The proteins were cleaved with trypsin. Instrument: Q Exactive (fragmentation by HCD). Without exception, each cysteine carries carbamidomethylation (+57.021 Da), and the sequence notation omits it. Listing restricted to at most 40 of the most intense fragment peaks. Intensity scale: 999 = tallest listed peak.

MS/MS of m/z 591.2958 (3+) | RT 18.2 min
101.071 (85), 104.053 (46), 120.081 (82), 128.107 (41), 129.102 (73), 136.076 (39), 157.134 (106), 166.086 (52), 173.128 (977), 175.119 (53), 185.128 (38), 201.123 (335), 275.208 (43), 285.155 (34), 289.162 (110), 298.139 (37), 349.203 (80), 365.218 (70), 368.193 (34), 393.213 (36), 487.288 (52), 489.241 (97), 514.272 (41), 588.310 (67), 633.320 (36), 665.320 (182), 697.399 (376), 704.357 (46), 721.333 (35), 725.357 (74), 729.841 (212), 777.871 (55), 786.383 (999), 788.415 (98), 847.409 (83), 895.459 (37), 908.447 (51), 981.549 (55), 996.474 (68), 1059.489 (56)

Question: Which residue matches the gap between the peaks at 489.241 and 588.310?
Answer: Gap 99.069: valine (V), residue mass 99.068.

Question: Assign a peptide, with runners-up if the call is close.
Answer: TVLENRPDMQVAENR
Est. probability: 0.99

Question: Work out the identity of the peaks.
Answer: y1 175.119, y2 289.162, y4 489.241, y5 588.310, y7 847.409, y9 1059.489, y11 2+ 665.320, y12 2+ 729.841, y13 2+ 786.383, b2 201.123, y12-NH3 2+ 721.333, y13-NH3 2+ 777.871, b8-NH3 908.447, b11-H2O 2+ 633.320, a2 173.128, imm Q 101.071, imm M 104.053

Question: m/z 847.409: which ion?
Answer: You are looking at y7 at m/z 847.409, which corresponds to the last 7 residues (MQVAENR), charge 1+.

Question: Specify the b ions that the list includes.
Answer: b2.

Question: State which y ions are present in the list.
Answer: y1, y2, y4, y5, y7, y9, y11, y12 and y13.

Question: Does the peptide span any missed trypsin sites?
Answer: None present.